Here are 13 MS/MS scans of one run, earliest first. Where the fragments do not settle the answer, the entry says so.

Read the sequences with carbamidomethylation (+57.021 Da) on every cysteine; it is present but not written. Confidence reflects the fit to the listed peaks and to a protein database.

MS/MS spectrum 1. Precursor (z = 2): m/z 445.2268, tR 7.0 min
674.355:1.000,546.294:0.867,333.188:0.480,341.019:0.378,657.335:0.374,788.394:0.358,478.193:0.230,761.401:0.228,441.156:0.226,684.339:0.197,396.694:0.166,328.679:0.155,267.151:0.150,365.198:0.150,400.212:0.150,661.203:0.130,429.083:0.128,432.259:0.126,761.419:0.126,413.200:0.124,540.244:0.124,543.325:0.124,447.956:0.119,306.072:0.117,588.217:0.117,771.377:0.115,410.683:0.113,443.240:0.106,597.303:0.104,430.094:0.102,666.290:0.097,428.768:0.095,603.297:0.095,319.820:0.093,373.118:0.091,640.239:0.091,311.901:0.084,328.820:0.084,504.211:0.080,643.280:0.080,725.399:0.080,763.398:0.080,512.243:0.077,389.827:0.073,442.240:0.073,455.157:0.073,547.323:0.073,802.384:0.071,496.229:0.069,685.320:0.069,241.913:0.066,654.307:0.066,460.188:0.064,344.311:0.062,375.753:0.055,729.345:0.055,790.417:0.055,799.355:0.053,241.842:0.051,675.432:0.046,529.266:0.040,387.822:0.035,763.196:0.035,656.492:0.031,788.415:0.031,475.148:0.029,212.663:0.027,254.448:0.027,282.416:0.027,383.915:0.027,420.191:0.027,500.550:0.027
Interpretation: not identified

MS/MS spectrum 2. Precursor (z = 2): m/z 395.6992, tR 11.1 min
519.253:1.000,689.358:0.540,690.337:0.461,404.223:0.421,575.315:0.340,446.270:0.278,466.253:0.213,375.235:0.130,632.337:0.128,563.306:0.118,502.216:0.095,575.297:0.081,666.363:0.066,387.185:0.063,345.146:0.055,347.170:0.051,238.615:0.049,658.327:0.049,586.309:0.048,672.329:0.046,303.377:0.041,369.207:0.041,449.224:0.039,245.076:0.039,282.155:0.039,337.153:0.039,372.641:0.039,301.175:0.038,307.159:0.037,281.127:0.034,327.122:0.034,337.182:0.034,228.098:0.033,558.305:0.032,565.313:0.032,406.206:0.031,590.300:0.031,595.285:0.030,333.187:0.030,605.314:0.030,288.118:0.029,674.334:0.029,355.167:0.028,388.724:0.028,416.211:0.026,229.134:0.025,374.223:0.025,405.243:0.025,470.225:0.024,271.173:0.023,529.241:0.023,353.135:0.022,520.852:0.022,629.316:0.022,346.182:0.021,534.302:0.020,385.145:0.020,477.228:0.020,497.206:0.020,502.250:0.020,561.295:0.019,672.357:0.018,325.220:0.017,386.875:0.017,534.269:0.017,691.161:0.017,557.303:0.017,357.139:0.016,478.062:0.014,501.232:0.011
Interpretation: TGADLDAK 45%
Marked peaks: 689.358 y7, 632.337 y6, 387.185 p-NH3^2, 345.146 b4, 672.329 y7-NH3, 561.295 y5

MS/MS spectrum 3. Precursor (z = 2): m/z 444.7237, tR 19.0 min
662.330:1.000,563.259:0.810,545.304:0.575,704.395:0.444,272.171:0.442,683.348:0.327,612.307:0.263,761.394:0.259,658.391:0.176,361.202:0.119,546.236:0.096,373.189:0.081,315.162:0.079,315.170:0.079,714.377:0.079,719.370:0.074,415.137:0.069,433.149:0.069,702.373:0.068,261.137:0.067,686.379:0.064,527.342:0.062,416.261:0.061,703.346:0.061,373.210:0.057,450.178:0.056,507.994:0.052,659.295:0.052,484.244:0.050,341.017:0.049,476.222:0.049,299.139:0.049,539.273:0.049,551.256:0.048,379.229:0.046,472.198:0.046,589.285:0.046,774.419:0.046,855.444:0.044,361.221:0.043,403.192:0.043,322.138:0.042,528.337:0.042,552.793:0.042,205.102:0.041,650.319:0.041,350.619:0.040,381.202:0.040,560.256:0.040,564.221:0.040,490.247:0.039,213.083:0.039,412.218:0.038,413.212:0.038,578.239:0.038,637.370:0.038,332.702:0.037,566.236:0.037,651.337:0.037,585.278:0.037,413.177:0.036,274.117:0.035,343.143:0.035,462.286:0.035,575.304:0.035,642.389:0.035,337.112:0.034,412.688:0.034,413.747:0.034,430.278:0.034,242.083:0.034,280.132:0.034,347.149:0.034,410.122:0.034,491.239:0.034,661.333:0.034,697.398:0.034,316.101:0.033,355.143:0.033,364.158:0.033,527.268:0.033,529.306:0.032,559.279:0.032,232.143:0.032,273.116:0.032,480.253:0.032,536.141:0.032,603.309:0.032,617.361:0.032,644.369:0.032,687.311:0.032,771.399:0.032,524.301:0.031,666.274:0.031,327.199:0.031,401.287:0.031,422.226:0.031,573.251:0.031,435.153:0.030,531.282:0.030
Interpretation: unidentified

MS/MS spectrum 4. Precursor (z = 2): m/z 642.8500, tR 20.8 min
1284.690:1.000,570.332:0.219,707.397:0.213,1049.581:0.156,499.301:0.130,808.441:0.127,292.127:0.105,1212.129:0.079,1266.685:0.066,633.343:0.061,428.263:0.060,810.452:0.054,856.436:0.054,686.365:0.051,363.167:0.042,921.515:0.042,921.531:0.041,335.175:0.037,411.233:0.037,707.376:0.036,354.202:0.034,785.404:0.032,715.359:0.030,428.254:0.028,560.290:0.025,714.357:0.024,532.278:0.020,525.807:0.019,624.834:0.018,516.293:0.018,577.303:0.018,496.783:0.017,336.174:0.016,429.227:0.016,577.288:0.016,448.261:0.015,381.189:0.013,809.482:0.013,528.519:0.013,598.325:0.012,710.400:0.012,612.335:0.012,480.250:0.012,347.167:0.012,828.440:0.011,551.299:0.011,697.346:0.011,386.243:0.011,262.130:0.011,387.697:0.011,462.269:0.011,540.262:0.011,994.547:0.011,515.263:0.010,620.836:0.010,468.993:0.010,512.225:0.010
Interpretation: no confident match
Some peaks fit a peptide that may have been co-isolated: AYGALTHAAPGVR (2+, m/z 642.35): 292.127 b3, 363.167 b4, 428.263 y4, 499.301 y5, 570.332 y6, 707.397 y7, 714.357 b7, 808.441 y8, 856.436 b9, 921.531 y9, 1049.581 y11

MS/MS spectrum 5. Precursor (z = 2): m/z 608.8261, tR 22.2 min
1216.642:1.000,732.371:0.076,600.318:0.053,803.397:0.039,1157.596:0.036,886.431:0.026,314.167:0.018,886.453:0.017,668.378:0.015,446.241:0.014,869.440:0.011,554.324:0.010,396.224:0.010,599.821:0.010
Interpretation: RPFLAGEDGVR 60%
Marked peaks: 1216.642 p, 600.318 p-NH3^2, 886.431 b8, 446.241 y4, 599.821 p-H2O^2

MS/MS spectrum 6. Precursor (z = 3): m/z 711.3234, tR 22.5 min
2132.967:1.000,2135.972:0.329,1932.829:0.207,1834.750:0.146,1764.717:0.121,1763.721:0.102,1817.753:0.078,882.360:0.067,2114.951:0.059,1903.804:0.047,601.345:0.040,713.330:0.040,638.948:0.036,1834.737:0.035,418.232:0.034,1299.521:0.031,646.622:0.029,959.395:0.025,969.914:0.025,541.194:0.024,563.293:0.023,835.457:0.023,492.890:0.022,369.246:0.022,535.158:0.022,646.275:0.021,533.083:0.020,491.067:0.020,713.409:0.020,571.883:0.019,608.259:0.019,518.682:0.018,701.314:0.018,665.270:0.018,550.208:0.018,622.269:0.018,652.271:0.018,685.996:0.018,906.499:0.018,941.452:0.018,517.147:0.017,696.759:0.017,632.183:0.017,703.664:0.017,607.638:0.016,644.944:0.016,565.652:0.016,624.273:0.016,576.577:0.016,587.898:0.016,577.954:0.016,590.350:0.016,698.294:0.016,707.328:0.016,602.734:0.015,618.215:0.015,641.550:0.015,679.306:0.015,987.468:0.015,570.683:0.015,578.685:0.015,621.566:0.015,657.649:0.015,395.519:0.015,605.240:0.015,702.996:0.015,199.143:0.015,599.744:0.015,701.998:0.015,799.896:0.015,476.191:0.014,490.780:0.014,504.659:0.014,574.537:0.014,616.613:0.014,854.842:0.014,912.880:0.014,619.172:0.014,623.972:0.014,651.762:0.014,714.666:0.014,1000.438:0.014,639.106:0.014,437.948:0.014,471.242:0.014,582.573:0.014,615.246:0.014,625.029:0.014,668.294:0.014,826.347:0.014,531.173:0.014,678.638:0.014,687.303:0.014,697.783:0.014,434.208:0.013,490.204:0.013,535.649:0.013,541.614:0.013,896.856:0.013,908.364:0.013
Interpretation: no confident match

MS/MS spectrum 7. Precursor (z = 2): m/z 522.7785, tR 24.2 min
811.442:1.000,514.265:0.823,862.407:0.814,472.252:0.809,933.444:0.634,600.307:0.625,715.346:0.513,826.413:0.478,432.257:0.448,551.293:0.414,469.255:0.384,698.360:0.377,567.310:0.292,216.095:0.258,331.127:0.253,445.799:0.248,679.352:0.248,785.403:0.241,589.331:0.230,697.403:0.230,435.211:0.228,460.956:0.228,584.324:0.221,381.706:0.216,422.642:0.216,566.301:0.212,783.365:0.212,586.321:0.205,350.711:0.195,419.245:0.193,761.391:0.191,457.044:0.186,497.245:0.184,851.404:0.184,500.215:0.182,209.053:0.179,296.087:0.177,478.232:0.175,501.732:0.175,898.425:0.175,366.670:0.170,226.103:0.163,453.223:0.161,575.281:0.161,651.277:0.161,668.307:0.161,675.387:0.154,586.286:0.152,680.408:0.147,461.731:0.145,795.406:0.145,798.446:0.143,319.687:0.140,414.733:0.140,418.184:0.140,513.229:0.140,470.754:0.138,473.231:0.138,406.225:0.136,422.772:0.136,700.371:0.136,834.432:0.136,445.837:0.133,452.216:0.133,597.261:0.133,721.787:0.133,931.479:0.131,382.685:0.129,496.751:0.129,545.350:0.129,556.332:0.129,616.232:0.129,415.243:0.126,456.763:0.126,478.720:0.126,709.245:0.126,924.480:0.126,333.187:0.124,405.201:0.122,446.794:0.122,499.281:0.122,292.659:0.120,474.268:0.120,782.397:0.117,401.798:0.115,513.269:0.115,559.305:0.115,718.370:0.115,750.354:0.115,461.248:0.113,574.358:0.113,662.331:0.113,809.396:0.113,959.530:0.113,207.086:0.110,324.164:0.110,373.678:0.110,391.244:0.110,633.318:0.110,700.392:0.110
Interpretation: no reliable match

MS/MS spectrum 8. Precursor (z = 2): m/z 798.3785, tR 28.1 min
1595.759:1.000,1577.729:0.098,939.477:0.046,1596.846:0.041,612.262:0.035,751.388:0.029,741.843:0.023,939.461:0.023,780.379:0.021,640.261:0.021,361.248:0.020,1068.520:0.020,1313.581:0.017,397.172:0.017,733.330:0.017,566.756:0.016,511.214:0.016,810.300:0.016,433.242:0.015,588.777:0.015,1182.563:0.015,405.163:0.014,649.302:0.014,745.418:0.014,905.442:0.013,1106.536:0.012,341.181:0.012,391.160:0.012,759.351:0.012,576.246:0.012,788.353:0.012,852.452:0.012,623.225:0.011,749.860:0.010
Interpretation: unknown

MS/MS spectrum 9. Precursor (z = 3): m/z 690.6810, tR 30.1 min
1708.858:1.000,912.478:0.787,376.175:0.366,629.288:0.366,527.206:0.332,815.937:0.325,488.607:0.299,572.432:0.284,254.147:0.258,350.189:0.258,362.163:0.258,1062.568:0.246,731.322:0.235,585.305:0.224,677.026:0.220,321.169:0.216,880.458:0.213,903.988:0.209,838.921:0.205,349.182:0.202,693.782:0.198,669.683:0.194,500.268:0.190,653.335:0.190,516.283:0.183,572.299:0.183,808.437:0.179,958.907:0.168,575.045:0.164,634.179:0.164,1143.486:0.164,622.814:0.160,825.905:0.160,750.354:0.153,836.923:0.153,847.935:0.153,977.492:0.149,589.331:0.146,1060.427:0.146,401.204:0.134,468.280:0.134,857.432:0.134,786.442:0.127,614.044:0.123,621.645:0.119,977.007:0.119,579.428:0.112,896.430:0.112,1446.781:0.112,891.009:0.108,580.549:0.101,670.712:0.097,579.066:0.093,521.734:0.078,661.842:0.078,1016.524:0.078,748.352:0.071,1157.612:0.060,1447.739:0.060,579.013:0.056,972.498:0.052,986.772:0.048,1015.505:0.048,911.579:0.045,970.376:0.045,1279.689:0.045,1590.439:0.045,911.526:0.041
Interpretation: none found

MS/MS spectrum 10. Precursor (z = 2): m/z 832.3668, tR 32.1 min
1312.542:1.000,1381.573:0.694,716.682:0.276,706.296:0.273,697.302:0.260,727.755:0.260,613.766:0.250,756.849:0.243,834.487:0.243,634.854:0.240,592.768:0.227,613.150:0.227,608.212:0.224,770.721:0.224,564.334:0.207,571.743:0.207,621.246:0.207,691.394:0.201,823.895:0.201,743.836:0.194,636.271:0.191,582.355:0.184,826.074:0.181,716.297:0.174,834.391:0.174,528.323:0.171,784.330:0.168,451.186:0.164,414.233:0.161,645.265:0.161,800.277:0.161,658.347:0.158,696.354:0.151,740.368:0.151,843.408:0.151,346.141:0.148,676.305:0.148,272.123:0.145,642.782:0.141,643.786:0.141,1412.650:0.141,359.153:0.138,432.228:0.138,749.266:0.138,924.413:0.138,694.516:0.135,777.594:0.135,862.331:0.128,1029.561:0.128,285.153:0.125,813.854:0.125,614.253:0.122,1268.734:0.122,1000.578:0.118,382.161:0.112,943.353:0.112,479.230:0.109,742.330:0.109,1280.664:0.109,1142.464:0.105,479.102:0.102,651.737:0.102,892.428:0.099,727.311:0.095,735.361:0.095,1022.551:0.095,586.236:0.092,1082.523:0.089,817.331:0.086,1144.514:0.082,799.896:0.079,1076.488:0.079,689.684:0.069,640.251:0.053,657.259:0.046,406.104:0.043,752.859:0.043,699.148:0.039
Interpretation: no peptide assigned

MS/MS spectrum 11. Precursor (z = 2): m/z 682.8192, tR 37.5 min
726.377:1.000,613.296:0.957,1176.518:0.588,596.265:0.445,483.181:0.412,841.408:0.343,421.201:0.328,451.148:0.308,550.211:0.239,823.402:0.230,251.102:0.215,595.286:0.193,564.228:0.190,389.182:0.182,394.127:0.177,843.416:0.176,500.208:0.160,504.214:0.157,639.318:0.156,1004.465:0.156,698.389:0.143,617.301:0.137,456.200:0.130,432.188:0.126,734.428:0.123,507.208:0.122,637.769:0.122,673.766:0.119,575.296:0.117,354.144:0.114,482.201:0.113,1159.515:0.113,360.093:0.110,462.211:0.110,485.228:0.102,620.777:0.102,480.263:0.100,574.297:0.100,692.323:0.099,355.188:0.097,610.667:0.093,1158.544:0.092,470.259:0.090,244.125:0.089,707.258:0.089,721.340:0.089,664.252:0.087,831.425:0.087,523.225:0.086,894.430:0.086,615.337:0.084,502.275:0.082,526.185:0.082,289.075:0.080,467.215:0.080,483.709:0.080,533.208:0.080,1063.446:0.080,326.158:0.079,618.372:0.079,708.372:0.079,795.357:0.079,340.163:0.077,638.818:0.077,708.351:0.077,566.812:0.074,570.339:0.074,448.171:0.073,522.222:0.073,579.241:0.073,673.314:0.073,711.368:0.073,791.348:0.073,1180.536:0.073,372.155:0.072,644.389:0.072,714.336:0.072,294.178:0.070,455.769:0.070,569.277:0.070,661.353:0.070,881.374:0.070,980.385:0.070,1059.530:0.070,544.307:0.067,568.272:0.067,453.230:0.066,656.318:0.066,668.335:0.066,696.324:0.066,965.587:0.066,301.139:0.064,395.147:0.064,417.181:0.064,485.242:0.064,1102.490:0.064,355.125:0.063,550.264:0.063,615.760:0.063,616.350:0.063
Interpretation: no peptide assigned

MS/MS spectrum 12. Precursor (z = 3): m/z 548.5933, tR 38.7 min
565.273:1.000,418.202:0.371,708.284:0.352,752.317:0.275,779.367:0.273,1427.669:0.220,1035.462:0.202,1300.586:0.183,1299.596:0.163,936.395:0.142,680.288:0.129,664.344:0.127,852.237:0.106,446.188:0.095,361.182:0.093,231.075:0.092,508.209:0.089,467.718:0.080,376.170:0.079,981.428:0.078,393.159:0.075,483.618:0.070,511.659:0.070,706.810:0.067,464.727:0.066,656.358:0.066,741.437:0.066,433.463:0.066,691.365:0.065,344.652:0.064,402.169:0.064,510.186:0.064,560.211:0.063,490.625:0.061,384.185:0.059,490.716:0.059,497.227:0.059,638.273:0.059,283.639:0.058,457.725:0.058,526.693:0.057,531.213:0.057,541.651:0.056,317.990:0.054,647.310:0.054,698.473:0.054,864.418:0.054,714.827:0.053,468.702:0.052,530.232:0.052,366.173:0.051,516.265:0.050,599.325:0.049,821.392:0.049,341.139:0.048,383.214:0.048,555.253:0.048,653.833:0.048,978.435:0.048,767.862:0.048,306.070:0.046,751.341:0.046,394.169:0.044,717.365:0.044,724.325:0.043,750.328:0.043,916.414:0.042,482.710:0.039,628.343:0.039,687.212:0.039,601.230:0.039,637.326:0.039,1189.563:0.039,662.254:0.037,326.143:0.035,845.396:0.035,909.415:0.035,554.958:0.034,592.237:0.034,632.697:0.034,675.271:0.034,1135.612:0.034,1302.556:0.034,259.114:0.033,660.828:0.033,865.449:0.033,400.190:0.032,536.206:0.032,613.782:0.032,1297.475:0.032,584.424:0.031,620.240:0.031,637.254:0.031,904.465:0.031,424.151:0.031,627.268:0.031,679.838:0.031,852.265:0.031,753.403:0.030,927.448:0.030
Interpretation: no reliable match

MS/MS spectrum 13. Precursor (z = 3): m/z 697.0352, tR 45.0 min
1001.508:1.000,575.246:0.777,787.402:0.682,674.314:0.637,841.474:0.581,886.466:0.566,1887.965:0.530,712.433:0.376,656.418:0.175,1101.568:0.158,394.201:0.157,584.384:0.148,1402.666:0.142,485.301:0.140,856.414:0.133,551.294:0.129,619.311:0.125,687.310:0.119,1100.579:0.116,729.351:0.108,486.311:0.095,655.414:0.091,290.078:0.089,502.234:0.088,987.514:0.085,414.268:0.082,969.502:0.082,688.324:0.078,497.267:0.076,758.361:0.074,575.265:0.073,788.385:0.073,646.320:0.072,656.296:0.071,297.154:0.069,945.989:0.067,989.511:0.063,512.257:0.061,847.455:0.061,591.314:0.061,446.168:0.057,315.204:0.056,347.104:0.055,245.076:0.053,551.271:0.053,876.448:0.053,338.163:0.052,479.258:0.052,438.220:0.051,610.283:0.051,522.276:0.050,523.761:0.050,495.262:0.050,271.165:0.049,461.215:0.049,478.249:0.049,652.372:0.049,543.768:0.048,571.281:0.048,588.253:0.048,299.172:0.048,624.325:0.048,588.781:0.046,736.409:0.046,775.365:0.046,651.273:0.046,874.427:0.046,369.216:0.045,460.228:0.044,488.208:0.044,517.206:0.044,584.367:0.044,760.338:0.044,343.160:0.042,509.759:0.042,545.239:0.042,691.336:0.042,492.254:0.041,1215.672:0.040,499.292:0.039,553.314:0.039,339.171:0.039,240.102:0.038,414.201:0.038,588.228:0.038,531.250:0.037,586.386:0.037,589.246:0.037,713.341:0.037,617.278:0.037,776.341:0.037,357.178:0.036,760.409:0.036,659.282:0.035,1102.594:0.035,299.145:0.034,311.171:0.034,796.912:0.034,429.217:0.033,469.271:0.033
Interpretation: no peptide assigned
Some peaks fit a peptide that may have been co-isolated: TVPAGAYDVIVCEGAVAVAPK (3+, m/z 696.37): 315.204 y3, 369.216 b4, 655.414 y7, 712.433 y8, 775.365 b8, 841.474 y9, 874.427 b9, 987.514 b10, 1001.508 y10, 1100.579 y11

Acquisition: Material from Caulobacter vibrioides NA1000 was analysed. Conditions of this sample: strain: NA1000; medium: PYE. The enzyme used for digestion was trypsin. Measurements were performed with timsTOF Pro as the instrument.